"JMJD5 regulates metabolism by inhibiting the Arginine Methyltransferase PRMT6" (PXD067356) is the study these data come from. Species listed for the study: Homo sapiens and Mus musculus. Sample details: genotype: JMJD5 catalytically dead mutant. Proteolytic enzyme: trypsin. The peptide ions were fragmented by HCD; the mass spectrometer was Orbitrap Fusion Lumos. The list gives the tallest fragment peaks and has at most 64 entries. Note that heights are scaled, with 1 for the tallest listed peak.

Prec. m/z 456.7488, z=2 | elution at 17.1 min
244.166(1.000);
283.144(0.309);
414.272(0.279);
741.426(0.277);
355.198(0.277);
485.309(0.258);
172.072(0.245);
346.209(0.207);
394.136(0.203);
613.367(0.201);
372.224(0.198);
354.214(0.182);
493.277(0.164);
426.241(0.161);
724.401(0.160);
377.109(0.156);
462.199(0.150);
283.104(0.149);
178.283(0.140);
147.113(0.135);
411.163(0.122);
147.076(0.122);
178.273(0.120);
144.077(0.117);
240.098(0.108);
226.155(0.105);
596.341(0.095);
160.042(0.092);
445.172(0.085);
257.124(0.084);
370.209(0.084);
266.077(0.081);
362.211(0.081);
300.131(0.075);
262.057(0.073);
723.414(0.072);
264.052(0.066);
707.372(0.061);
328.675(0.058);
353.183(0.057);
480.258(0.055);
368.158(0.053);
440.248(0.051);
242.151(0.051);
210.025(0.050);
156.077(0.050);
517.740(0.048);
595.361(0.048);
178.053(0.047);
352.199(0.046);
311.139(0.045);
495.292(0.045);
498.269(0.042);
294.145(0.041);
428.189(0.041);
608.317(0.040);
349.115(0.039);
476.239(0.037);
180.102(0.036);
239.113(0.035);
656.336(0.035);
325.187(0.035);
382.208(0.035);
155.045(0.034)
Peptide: [+43.0058]-QQQIQPK (0.65) / [+43.0058]-QQQLQPK (0.20)
The sequence fits with Ile and with Leu.
Explained peaks under the best match:
  144.077 a1
  147.113 y1
  172.072 b1
  226.155 y2-H2O
  242.151 int(QI)
  244.166 y2
  257.124 int(QQ)
  283.104 b2-NH3
  300.131 b2
  354.214 y3-H2O
  355.198 y3-NH3
  370.209 int(QQI)
  372.224 y3
  411.163 b3-NH3
  428.189 b3
  485.309 y4
  498.269 int(QQIQ)
  596.341 y5-NH3
  613.367 y5
  724.401 y6-NH3
  741.426 y6